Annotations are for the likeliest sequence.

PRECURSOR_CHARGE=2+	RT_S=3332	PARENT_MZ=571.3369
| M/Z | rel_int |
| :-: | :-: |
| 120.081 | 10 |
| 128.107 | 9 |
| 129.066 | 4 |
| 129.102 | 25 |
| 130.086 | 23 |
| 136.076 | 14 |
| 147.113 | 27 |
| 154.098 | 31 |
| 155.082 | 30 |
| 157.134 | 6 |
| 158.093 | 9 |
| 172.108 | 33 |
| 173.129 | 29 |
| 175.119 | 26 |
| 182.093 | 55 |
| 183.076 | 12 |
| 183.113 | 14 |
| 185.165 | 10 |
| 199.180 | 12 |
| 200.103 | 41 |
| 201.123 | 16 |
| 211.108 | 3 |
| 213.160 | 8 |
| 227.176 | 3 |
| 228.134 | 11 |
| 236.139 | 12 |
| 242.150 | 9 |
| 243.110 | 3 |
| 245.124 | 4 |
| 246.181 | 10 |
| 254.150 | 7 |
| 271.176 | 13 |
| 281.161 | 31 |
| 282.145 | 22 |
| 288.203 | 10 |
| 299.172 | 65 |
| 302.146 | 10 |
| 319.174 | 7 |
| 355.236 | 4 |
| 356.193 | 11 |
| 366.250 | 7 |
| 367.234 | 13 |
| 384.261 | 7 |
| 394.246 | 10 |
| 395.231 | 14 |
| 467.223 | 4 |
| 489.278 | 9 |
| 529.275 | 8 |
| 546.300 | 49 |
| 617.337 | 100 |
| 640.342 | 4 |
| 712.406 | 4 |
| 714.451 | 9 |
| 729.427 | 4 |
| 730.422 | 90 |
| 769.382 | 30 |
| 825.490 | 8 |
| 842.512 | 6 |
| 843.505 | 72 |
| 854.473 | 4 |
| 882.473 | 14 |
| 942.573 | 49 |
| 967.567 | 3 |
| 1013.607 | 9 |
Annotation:
175.119	y1
319.174	y3
489.278	y5
546.300	y6
617.337	y7
730.422	y8
843.505	y9
942.573	y10
1013.607	y11
200.103	b2
299.172	b3
967.567	b11
158.093	y1-NH3
245.124	y2-NH3
302.146	y3-NH3
529.275	y6-NH3
712.406	y8-H2O
825.490	y9-H2O
182.093	b2-H2O
183.076	b2-NH3
281.161	b3-H2O
282.145	b3-NH3
394.246	b4-H2O
395.231	b4-NH3
172.108	a2
271.176	a3
129.066	int AG
185.165	int VI-CO
199.180	int IL-CO
213.160	int VI
227.176	int IL
228.134	int GGL
242.150	int LAG
355.236	int ILAG
Possible identities:
#1 QAVILAGGLGSR (0.99)
Mods: none
Mass error: -2.0 ppm
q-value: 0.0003
Observed mass: 1140.659 Da
Order taken from the database: G8-L9, G10-S11

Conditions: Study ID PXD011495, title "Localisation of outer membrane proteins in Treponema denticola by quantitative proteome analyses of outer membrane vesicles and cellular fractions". The specimen is from Treponema denticola ATCC 35405. Sample conditions: strain: ATCC 35405. Proteolytic enzyme: trypsin. MS2 spectra: HCD, acquired on Q Exactive.